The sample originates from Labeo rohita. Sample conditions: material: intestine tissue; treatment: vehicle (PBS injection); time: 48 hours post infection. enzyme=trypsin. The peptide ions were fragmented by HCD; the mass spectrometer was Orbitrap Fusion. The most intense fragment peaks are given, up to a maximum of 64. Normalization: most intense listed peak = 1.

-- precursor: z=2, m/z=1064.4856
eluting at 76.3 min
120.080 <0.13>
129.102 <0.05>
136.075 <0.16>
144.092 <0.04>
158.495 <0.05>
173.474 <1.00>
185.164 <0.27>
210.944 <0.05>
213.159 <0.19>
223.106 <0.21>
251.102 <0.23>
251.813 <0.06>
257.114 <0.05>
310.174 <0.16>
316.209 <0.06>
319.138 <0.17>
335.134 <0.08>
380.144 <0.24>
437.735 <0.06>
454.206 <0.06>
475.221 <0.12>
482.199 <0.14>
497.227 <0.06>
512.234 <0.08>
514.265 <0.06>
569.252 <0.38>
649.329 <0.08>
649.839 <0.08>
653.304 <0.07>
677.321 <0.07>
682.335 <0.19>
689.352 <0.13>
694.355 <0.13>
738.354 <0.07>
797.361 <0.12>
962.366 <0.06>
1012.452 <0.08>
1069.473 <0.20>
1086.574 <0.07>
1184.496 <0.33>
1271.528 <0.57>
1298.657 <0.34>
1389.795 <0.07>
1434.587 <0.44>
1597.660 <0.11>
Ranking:
  VLFGNYYSN[+0.9840]GNTDIGSDYK: 0.90
Mods: deamidation on N9 | Elemental formula: C95H134N22O34 | Calculated mass: 2126.9433 Da | Bond coverage: 12 of 18 | Order not fixed by the main ion series: V1-L2, F3-N5, N11-T12, S16-D17, Y18-K19
Fragment matches:
m/z 1271.528: y12
m/z 1434.587: y13
m/z 569.252: y5
m/z 1184.496: y11
m/z 185.164: a2
m/z 251.102: internal YS
m/z 223.106: internal YS-CO
m/z 1069.473: y10
m/z 213.159: b2
m/z 682.335: y6
m/z 319.138: internal FGN
m/z 136.075: imm. Y
m/z 310.174: y2
m/z 482.199: internal FGNY
m/z 694.355: b6
m/z 120.080: imm. F
m/z 797.361: y7
m/z 1597.660: y14
m/z 512.234: y4
m/z 335.134: internal GNY
m/z 1012.452: y9
m/z 677.321: b6-NH3
m/z 514.265: b5-NH3
m/z 129.102: y1-H2O